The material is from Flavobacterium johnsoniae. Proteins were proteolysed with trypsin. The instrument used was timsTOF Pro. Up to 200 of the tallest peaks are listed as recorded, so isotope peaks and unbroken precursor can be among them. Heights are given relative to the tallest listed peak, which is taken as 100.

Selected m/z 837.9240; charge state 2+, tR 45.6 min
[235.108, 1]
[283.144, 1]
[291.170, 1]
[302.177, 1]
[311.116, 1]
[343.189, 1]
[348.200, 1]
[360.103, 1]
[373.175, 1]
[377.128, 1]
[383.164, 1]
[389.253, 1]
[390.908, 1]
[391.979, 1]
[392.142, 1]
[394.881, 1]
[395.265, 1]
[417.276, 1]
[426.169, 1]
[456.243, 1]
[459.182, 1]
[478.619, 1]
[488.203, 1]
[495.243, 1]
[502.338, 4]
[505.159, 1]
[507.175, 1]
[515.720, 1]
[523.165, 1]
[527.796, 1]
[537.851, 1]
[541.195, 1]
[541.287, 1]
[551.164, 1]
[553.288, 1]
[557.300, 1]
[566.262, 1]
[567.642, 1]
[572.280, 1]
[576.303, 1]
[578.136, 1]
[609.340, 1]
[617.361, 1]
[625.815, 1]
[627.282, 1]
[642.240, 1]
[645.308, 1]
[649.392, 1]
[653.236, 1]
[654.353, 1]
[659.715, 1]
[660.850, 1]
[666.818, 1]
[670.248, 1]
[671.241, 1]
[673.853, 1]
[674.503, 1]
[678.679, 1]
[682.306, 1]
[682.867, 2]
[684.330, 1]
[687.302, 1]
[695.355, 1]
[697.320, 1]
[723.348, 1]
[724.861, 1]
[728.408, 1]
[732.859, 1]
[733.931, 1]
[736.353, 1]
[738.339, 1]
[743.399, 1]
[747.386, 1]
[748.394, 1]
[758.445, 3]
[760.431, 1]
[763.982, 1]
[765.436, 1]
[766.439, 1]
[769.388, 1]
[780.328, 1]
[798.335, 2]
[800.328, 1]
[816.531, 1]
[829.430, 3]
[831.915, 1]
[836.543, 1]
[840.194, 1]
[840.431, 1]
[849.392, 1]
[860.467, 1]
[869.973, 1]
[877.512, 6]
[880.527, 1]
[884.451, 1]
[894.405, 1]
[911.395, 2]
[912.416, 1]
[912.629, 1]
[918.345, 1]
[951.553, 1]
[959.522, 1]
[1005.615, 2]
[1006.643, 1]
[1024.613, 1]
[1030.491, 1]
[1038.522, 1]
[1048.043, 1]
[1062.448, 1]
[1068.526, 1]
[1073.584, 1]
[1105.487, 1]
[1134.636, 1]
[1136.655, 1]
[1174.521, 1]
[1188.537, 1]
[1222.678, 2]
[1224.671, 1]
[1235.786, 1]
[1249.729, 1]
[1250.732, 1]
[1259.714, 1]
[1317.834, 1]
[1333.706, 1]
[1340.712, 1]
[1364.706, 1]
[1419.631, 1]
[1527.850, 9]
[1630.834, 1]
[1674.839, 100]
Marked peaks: y3 at 389.253, y4 at 502.338, y5 at 617.361, y7 at 877.512, y8 at 1005.615, y9 at 1134.636, y11 at 1364.706, y11^2+ at 682.867, b3 at 426.169, b4 at 541.195, b5 at 670.248, b6 at 798.335, y11-H2O^2+ at 673.853, b6-H2O at 780.328, b7-NH3 at 894.405, a2 at 283.144, a5 at 642.240, precursor-NH3^2+ at 829.430, precursor at 1674.839
Leading candidate: FYDDEKIFDITLR (probable)
Chemical formula: C78H115N17O24 | Explained intensity: 66% | Backbone bonds with an ion: 8 of 12 | Order not shown by the fragments: F1-Y2, I7-F8, T11-R13